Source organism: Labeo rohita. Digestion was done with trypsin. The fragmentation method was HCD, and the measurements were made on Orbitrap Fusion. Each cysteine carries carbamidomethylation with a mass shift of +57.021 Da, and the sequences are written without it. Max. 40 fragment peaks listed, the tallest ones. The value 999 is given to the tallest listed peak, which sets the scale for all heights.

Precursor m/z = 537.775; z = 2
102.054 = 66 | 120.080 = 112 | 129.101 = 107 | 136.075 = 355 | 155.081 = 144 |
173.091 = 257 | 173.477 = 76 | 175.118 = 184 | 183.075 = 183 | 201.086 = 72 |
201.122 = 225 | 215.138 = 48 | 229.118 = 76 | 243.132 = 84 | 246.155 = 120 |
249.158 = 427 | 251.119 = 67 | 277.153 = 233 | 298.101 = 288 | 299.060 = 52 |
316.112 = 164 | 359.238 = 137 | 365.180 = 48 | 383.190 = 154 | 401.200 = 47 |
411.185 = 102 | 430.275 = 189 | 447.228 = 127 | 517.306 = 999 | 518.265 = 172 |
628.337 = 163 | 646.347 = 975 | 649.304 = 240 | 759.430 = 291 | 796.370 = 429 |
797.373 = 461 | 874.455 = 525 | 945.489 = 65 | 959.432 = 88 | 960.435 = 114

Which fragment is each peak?
175.118	y1 +R
246.155	y2 +A
359.238	y3 +L
430.275	y4 +A
517.306	y5 +S
646.347	y6 +E
759.430	y7 +L
874.455	y8 +D
945.489	y9 +A
201.086	b2 +EA
316.112	b3 +D
628.337	y6-H2O
183.075	b2-H2O
298.101	b3-H2O
411.185	b4-H2O
102.054	a1
173.091	a2
201.122	internal-DL-CO
215.138	internal-LE-CO
229.118	internal-DL
243.132	internal-LE
401.200	internal-LESA

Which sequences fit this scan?
1) EADLESALAR | 0.99

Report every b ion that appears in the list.
b2 and b3.